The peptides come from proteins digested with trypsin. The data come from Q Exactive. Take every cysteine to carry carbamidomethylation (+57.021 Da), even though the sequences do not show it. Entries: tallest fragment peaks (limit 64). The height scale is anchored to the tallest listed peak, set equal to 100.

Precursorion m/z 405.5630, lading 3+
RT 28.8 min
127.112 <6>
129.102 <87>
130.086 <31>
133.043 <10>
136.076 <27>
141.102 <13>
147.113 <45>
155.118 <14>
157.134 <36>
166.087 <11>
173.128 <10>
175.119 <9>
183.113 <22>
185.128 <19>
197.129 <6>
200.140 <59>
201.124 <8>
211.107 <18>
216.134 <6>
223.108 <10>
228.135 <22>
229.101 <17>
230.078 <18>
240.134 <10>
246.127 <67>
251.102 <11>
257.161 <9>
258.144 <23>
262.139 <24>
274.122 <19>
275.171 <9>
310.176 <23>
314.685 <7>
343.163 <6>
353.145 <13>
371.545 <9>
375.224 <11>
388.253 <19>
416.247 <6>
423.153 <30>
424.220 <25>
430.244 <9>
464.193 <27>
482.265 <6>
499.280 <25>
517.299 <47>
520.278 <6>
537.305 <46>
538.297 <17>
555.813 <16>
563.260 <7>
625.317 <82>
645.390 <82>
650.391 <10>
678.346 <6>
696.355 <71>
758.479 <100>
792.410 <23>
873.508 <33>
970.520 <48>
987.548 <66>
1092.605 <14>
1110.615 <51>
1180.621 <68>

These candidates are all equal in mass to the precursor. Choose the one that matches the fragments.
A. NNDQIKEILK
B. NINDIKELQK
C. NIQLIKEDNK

Option B, NINDIKELQK.

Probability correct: 99%
Explained peaks: 758.479 y(6) | 129.102 y(1)-H2O | 645.390 y(5) | 987.548 y(8) | 200.140 a(2) | 970.520 y(8)-NH3 | 517.299 y(4) | 147.113 y(1) | 873.508 y(7) | 130.086 y(1)-NH3 | 258.144 y(2)-NH3 | 228.135 b(2) | 388.253 y(3) | 211.107 b(2)-NH3 | 275.171 y(2) | 257.161 y(2)-H2O | 314.685 y(5)-NH3++ | 343.163 IND internal